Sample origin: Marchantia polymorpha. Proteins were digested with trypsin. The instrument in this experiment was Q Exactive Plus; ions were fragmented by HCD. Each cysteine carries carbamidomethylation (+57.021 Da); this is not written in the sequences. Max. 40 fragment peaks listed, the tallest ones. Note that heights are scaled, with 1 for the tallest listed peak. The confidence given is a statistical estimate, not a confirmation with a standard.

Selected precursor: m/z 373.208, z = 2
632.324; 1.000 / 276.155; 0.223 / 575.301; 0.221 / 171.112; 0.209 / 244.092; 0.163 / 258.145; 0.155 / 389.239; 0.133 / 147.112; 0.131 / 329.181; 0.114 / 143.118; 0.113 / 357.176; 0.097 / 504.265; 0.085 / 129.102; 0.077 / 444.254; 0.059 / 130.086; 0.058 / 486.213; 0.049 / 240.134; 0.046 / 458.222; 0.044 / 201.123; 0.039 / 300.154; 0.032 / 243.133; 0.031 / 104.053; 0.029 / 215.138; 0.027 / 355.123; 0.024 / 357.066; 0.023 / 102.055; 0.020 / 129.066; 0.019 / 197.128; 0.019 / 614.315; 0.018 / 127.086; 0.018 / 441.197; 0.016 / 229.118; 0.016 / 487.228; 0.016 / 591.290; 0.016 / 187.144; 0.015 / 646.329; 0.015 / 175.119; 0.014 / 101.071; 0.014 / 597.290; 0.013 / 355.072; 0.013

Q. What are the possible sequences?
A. LGADIEK (very high)

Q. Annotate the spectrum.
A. 147.112 is y1, 276.155 is y2, 389.239 is y3, 504.265 is y4, 575.301 is y5, 632.324 is y6, 171.112 is b2, 357.176 is b4, 129.102 is y1-H2O, 130.086 is y1-NH3, 258.145 is y2-H2O, 614.315 is y6-H2O, 143.118 is a2, 329.181 is a4, 101.071 is int(GA-CO), 129.066 is int(GA), 201.123 is int(DI-CO), 215.138 is int(IE-CO), 229.118 is int(DI), 243.133 is int(IE), 244.092 is int(GAD), 300.154 is int(ADI), 102.055 is immonium E

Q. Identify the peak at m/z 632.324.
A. m/z 632.324 is y6: the last 6 residues (GADIEK), charge 1+.

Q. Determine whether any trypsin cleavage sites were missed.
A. No.

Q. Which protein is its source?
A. 3-oxoacyl-[acyl-carrier-protein] reductase (AXG93_1593s1770, A0A176WM52), residues 290 to 296.